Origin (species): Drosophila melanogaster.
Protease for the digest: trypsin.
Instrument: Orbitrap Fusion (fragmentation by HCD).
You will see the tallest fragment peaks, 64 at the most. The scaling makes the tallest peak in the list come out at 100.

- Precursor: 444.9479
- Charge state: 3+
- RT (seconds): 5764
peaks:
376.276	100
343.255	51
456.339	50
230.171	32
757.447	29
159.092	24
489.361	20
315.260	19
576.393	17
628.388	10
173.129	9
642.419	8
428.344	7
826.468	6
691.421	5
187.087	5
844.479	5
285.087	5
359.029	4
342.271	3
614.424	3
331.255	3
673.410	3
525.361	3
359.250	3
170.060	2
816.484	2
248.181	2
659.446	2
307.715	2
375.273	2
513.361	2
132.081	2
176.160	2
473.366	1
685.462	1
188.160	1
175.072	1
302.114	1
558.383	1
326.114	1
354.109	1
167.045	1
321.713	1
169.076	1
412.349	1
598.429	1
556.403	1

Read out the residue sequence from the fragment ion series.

From precursor m/z 444.9479 and charge 3+, the neutral mass comes to 1331.822 Da.

Beginning at water plus a proton (19.018), read the y ions from the C-terminus:
y1 376.276: +357.258 = K(+229.16)
y2 489.361: +113.085 = L/I
y3 576.393: +87.032 = S
y4 691.421: +115.028 = D
Gap from the last y ion to MH+: 641.41 = an unread stretch

From the N-terminus, the b series, with one proton (1.007) as its origin:
b1 343.255: +342.248 = L/I with the terminal +229.16
b2 456.339: +113.084 = L/I
b3 642.419: +186.080 = W
b4 757.447: +115.028 = D
b5 844.479: +87.032 = S
From the last b ion to the whole peptide (MH+ - H2O): 470.34 = a gap (could be K(+229.16) + L/I, in either order)

The matching sequence is [+229.1629]-IIWDSIK[+229.1629], which has a calculated mass of 1331.822 Da. The mass differences alone cannot distinguish L from I.

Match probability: 99%
Explained peaks: y1 (376.276) | b1 (343.255) | b2 (456.339) | intact tag (230.171) | b4 (757.447) | imm W (159.092) | y2 (489.361) | a1 (315.260) | y3 (576.393) | b3 (642.419) | a2 (428.344) | b5-H2O (826.468) | y4 (691.421) | b5 (844.479) | a3 (614.424) | y4-H2O (673.410) | y1-NH3 (359.250) | a5 (816.484) | int(WD) (302.114) | y3-H2O (558.383)